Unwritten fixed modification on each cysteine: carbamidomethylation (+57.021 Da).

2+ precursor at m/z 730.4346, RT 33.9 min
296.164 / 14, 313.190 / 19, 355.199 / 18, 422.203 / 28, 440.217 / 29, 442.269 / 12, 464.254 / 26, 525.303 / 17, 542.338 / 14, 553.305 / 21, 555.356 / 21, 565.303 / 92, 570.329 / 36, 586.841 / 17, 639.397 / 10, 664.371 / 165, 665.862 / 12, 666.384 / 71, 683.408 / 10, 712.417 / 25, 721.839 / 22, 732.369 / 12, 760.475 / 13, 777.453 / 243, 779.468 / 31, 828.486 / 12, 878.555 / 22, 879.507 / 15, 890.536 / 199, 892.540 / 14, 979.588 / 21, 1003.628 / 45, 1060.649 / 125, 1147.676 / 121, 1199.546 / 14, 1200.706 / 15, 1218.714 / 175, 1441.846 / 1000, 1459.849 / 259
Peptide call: QLASGLLLVTGPYK, 99%
PTMs: none; Elemental formula: C68H114N16O19; Matched intensity: 49%; Bonds covered: 9 of 13; Order not shown by the fragments: Q1-L2, G11-K14
Assigned peaks:
296.16  b3-NH3+
313.19  b3+
355.20  VTGP internal
440.22  b5-NH3+
464.25  y4+
553.31  b6-NH3+
565.30  y5+
570.33  b6+
664.37  y6+
666.38  b7-NH3+
683.41  b7+
777.45  y7+
779.47  b8-NH3+
890.54  y8+
979.59  b10-NH3+
1003.63  y9+
1060.65  y10+
1147.68  y11+
1200.71  y12-H2O+
1218.71  y12+

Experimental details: The sample material stems from Phytophthora nicotianae. The sample: material: zoospore flagella membrane fraction; time: zoospore stage; medium: V8 liquid medium, then 2% water agar for 7 days, zoospores released in water; extract: membrane-enriched (Mem-PER), SDS-PAGE gel band in-gel tryptic digest. The digest was prepared with trypsin. The instrument used was timsTOF Pro.